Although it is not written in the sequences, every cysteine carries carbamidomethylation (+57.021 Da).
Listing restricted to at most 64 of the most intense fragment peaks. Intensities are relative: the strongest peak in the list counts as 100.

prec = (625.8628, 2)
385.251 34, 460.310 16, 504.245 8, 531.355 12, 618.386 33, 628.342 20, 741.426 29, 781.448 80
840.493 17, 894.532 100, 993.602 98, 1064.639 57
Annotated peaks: y4+ at 460.310, y5+ at 531.355, y6+ at 618.386, y7+ at 781.448, y8+ at 894.532, y9+ at 993.602, y10+ at 1064.639
Best hit: WAVLYSASLLK
Assignment confidence: confident, 99%
Not ruled out: none close
PTMs: none
Molecular formula: C61H95N13O15
Intensity explained: 79%
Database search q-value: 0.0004

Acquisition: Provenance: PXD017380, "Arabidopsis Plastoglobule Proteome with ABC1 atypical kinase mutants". This one is from Arabidopsis thaliana. Thylakoids pelleted from leaf homogenate; plastoglobules released by sonication and floated on sucrose, lyophilized; SDS-PAGE, lanes cut into 7 or 9 slices, in-gel trypsin digestion; label-free nano-LC-MS/MS on Q Exactive. Conditions of this sample: strain: Col-0; time: 2.5 weeks growth; medium: soil, 16 hour photoperiod. Digestion: trypsin. The instrument in this experiment was Q Exactive.